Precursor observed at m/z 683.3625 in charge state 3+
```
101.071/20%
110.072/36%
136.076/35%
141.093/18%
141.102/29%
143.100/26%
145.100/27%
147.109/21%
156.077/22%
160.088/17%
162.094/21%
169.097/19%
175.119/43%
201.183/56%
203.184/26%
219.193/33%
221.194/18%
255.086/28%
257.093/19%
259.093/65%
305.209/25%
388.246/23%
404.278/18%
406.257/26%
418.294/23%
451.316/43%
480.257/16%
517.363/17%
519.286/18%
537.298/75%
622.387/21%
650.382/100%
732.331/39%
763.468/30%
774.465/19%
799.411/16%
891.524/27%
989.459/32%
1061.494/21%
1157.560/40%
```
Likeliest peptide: (+304.21)-TMLLQPAGSLGSYSYR
Match confidence: 99%
Competing matches: -
Mass error: -2.9 ppm | Bond coverage: 8 of 15 | Protein: Prostaglandin-H2 D-isomerase (PTGDS, P41222)
Labelled peaks: 175.119 y1+ | 732.331 y6+ | 989.459 y9+ | 1157.560 y11+ | 406.257 b1+ | 537.298 b2+ | 650.382 b3+ | 763.468 b4+ | 891.524 b5+ | 519.286 b2-H2O+ | 622.387 a3+ | 141.102 int. PA-CO | 169.097 int. PA | 101.071 imm. Q | 136.076 imm. Y | 305.209 tag ion

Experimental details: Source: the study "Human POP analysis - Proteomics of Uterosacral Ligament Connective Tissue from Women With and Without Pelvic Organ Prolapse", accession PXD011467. Origin (species): Homo sapiens. The protease used was trypsin. Instrument | Q Exactive.